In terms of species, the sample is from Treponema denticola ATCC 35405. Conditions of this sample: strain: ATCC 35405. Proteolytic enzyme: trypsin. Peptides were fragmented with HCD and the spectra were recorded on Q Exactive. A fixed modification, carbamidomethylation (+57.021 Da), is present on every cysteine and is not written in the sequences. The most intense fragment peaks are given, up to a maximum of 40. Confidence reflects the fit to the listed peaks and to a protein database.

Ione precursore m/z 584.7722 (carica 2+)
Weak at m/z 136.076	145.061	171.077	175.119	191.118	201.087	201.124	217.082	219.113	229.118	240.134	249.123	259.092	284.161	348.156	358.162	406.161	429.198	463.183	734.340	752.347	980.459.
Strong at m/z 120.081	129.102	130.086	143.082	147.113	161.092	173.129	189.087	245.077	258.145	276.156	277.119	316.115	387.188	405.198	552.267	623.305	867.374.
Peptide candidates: {"TSIDEAFEEK": "99%"}
PTMs: none
Elemental formula: C50H77N11O21
Calculated monoisotopic mass: 1167.5295 Da
Precursor error: +0.3 ppm
Intensity explained: 92%
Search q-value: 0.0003
From protein: Conserved domain protein (TDE_2218, Q73KK0)
Position in protein: 114-123
Taxon: Treponema denticola
Interpreted peaks: [(147.113, "y1"), (276.156, "y2"), (405.198, "y3"), (552.267, "y4"), (623.305, "y5"), (752.347, "y6"), (867.374, "y7"), (980.459, "y8"), (189.087, "b2"), (129.102, "y1-18"), (130.086, "y1-17"), (258.145, "y2-18"), (387.188, "y3-18"), (734.340, "y6-18"), (171.077, "b2-18"), (284.161, "b3-18"), (161.092, "a2"), (173.129, "internal SI-28"), (191.118, "internal AF-28"), (201.087, "internal EA"), (201.124, "internal SI"), (217.082, "internal DE-28"), (219.113, "internal AF"), (229.118, "internal ID"), (245.077, "internal DE"), (249.123, "internal FE-28"), (259.092, "internal EE"), (277.119, "internal FE"), (316.115, "internal DEA"), (348.156, "internal EAF"), (358.162, "internal IDE"), (406.161, "internal FEE"), (429.198, "internal IDEA"), (463.183, "internal DEAF"), (120.081, "imm F")]